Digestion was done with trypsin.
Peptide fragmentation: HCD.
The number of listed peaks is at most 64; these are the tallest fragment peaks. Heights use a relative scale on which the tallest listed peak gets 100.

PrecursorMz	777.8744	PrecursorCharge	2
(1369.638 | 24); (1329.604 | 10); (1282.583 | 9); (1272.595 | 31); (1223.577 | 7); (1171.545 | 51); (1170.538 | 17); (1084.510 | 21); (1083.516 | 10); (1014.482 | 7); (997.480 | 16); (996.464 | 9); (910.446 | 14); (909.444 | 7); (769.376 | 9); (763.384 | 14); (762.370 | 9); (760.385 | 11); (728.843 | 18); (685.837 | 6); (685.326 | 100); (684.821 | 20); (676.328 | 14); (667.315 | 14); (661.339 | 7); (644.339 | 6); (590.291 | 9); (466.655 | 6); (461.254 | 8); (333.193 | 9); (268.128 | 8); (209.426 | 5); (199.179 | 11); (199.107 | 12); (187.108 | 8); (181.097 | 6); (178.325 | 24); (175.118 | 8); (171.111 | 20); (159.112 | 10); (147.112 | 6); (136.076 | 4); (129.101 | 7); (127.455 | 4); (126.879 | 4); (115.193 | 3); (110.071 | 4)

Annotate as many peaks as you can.
y1 (147.112); y2 (333.193); y3 (461.254); y4 (590.291); y5 (661.339); y6 (762.370); y7 (909.444); y8 (996.464); y9 (1083.516); y10 (1170.538); y12^2 (684.821); b2 (187.108); y1-18 (129.101); a2 (159.112); precursor-17^2 (769.376)

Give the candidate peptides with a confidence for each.
VSPTSSSFTAEQWK (confidence 0.99)